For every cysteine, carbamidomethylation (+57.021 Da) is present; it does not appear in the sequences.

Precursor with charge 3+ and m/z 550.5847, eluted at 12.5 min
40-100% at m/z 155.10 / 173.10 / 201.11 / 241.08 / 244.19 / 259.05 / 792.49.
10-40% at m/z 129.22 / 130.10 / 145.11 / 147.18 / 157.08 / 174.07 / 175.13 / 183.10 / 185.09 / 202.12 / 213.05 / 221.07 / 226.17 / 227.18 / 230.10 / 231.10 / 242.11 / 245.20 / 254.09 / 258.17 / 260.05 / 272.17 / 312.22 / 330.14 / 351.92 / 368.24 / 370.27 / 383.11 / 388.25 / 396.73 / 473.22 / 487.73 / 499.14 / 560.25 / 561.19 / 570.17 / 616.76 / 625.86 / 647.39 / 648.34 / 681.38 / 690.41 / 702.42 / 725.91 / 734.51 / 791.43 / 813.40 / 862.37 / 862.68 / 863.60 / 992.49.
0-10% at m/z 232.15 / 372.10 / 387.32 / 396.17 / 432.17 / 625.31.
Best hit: EAAEEEEAGSSSTKPK, probability 0.99
PTMs: none | Chemical formula: C66H108N18O31 | Calculated monoisotopic mass: 1648.7428 Da | Explained intensity: 33% | Backbone bonds with an ion: 9 of 15 | From protein: DEK-C domain-containing protein (AB1Y20_007084, A0AB34J0B0) | Taxon: Prymnesium parvum | Neutral mass: 1648.732 Da | Order not shown by the fragments: E1-A2, E5-A8, T13-K14
What each peak is: b2 201.11; a2 173.10; y2 244.19; y8 791.43; b2-H2O 183.10; y6 647.39; y2-H2O 226.17; b3-H2O 254.09; y1 147.18; y7 734.51; b3 272.17; y4 473.22; y12++ 625.31; y8++ 396.17

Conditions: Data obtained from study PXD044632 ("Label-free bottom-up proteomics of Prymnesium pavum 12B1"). Sampled organism(s): Prymnesium parvum. The sample: strain: 12B1; material: lyophilized cell pellet; extract: tryptic peptides (urea/SDS lysate). Proteolytic enzyme: trypsin. Setup: Orbitrap Fusion, HCD. Fragments were measured at unit resolution, so match them within 0.5 m/z.